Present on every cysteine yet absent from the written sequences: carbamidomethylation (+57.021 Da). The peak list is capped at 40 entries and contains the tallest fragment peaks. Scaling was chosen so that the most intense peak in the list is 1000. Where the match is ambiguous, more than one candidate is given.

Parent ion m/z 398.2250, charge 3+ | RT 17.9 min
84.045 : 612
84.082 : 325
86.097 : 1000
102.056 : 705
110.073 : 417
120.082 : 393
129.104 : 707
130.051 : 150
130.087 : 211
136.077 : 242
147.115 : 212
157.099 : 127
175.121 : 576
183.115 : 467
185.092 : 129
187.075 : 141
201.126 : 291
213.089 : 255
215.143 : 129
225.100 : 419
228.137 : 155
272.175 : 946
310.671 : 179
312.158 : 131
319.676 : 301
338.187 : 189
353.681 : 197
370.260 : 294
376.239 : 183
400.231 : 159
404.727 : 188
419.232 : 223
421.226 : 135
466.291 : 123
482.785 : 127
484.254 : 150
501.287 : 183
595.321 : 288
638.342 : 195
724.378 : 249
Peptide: EVGVAVHTPQR
Probability: 0.99
Molecular formula: C51H85N17O16
Theoretical neutral mass: 1191.6360 Da
Mass error: +14.4 ppm
Explained intensity: 36%
Cleavages seen: 5 of 10
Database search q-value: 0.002
Protein match: Laminin subunit alpha-5 (LAMA5, O15230)
Organism: Homo sapiens
Order not shown by the fragments: E1-V4, A5-V6, P9-Q10
Ions assigned: {"84.045": "Imm-E-H2O", "102.056": "a1", "110.073": "Imm-H", "175.121": "y1", "201.126": "a2", "228.137": "int GVA", "310.671": "y5-H2O++", "319.676": "y5++", "338.187": "int VHT", "400.231": "y3", "404.727": "y7++", "484.254": "y4-NH3", "501.287": "y4", "638.342": "y5"}

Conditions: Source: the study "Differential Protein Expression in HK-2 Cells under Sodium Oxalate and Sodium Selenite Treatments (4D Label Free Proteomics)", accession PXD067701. Organism(s): Homo sapiens. Recorded for this sample: strain: HK-2; material: cells; treatment: sodium oxalate. The digestion used trypsin. Peptides were fragmented with HCD and the spectra were recorded on Q Exactive.